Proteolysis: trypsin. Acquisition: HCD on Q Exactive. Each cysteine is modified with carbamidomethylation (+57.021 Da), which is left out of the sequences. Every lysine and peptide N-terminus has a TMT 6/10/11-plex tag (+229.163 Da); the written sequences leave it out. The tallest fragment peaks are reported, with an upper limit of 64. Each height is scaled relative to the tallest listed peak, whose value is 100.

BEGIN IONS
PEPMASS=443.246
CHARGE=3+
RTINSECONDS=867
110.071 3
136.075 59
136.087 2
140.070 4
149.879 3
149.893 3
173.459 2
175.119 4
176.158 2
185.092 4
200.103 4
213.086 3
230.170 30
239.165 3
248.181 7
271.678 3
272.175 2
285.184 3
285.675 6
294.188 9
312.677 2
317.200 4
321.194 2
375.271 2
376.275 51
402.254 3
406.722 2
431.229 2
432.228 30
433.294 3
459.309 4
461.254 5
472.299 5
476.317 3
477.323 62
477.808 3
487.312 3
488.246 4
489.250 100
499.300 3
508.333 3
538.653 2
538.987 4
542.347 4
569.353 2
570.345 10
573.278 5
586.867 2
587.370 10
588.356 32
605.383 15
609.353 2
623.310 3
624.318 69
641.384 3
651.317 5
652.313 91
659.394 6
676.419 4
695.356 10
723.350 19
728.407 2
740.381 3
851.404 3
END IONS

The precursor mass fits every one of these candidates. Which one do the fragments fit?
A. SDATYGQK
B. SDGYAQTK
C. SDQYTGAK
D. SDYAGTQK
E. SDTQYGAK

SDGYAQTK, choice B. The matched b and y ions number 3 for A, 11 for B, 5 for C, 5 for D and 3 for E.

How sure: 0.99
Interpreted peaks: 136.075 -> immonium Y; 200.103 -> internal-AQ; 230.170 -> intact tag; 239.165 -> y2++; 294.188 -> y3-H2O++; 317.200 -> b1; 376.275 -> y1; 432.228 -> b2; 459.309 -> y2-H2O; 461.254 -> a3; 477.323 -> y2; 489.250 -> b3; 587.370 -> y3-H2O; 588.356 -> y3-NH3; 605.383 -> y3; 624.318 -> a4; 652.313 -> b4; 659.394 -> y4-NH3; 676.419 -> y4; 695.356 -> a5; 723.350 -> b5; 851.404 -> b6